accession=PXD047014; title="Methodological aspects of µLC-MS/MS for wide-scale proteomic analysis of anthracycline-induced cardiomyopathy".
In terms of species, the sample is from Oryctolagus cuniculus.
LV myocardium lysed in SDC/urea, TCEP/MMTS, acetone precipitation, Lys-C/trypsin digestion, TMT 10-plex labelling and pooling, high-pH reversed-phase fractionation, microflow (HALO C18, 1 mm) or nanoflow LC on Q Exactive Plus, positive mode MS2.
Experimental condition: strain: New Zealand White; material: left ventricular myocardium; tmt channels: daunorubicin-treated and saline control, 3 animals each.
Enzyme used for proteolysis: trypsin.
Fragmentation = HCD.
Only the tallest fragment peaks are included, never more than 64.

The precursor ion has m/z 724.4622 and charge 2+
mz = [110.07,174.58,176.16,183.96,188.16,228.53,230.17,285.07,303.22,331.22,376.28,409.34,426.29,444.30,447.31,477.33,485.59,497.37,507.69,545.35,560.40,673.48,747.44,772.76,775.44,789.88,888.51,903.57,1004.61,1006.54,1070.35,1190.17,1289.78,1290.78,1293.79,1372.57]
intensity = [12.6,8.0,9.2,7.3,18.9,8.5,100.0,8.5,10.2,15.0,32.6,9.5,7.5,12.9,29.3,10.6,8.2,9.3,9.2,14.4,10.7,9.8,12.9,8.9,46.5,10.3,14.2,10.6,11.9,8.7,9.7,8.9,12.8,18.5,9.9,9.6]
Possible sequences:
- [TMT6plex]-TLTTELIAK[TMT6plex], probability 0.99
Formula: C60[13C]8H120N12[15N]2O19 | Calculated mass: 1446.9063 Da | Explained intensity: 61% | Backbone bonds with an ion: 7 of 8 | Observed mass: 1446.910 Da | Stretches of unproven order: T4-E5
Peak labels:
tag ion 230.17
b5+ 775.44
y1+ 376.28
y2+ 447.31
b1+ 331.22
b3+ 545.35
b6+ 888.51
a5+ 747.44
b2+ 444.30
y7+ 1004.61
y3+ 560.40
y6+ 903.57
a1+ 303.22
y4+ 673.48
b2-H2O+ 426.29